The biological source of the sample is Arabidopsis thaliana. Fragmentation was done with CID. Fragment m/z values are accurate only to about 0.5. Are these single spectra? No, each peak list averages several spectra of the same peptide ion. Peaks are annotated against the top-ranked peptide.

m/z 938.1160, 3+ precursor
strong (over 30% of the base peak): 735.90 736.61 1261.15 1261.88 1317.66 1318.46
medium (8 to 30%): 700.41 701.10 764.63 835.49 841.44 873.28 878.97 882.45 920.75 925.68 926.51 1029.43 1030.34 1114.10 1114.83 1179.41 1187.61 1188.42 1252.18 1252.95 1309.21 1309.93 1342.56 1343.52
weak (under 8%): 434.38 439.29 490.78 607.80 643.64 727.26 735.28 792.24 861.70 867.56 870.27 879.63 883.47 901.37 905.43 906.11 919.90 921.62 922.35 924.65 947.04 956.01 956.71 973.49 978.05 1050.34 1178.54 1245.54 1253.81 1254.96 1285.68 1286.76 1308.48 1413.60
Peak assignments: 434.38 b6++ | 439.29 y3 | 490.78 b7++ | 607.80 b9++ | 700.41 b11++ | 735.90 b12++ | 764.63 b13++ | 841.44 y7-NH3 | 867.56 b6 | 920.75 b16++ | 973.49 y8 | 978.05 b17++ | 1114.10 b20++ | 1187.61 b21++ | 1252.18 b22-H2O++ | 1261.15 b22++ | 1317.66 b23++ | 1342.56 y12 | 1343.52 y12 iso1 | 1413.60 y13
Assignment: [+304.2054]-HTGPGILSM[+15.9949]ANAGPNTN[+0.9840]GSQFFIC[+57.0215]
Conf.: 0.85
Close rivals: [+304.2054]-HTGPGILSM[+15.9949]ANAGPN[+0.9840]TNGSQFFIC[+57.0215] [0.10]
The peaks do not settle the modification site.
Mods: an iTRAQ 8-plex tag on the N-terminus, oxidation on M9, deamidation on N17 and carbamidomethylation on C24
Formula: C114[13C]7H186N33[15N]O39S2
Monoisotopic mass: 2811.3263 Da
Explained intensity: 37%
Backbone bonds with an ion: 12 of 23
Source protein: Peptidyl-prolyl cis-trans isomerase CYP20-3, chloroplastic (CYP20-3, P34791)
Protein positions: 183-206
Protein's organism: Arabidopsis thaliana
Order not fixed by the main ion series: H1-I6, S8-M9, A10-N11, P14-T16, G18-Q20